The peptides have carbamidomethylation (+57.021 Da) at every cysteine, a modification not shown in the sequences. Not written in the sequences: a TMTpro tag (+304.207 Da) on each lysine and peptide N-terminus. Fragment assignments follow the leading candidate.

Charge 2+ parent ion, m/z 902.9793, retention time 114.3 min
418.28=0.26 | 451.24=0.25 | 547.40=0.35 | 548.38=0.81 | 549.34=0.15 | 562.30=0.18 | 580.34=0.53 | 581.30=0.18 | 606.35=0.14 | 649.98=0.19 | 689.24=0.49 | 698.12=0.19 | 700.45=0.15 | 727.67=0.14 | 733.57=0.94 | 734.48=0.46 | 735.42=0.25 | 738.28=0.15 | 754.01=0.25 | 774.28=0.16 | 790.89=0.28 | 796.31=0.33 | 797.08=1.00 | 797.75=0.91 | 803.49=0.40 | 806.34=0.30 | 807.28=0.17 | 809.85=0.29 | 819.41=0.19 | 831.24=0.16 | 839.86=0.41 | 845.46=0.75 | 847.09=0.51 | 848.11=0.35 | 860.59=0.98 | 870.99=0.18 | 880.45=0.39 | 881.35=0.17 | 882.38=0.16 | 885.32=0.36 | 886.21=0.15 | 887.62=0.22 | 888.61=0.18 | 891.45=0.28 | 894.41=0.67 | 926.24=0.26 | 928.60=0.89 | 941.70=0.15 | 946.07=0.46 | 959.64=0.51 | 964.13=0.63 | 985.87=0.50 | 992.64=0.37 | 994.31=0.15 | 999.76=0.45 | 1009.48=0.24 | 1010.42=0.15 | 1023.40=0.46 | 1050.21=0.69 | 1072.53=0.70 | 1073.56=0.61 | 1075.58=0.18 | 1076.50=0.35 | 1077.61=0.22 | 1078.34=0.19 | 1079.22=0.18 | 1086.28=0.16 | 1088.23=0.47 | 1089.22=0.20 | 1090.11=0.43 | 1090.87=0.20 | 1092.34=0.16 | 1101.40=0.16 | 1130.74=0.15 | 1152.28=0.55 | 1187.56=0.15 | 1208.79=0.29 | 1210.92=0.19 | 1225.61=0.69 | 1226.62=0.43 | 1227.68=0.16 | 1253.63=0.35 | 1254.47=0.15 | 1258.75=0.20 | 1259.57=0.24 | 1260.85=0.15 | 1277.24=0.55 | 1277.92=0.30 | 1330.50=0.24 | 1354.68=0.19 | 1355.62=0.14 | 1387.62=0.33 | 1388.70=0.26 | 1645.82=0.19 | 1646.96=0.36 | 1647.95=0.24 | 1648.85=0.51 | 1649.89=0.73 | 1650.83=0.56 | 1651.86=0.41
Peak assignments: 451.24 y(1) | 580.34 y(2) | 796.31 y(4) | 1072.53 y(6) | 1187.56 y(7) | 1258.75 y(8) | 1387.62 y(9) | 418.28 b(1) | 547.40 b(2) | 733.57 b(4) | 880.45 b(5) | 1009.48 b(6) | 1225.61 b(8) | 1354.68 b(9) | 562.30 y(2)-H2O | 894.41 prec-H2O^2 | 581.30 y(2) 13C | 734.48 b(4) 13C | 881.35 b(5) 13C | 1010.42 b(6) 13C | 1226.62 b(8) 13C | 1355.62 b(9) 13C | 1388.70 y(9) 13C
Putative peptide: LEADFETDEK - probable, 90%
Mods: only the fixed ones
Precursor error: +2.9 ppm
Bond coverage: 8 of 9
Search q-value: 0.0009
Observed mass: 1803.944 Da
Residues whose order the peaks leave open: T7-D8

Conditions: Source organism: Homo sapiens. The digesting enzyme was trypsin. Fragmentation: CID; instrument: Orbitrap Fusion. Fragment tolerance: 0.5 m/z.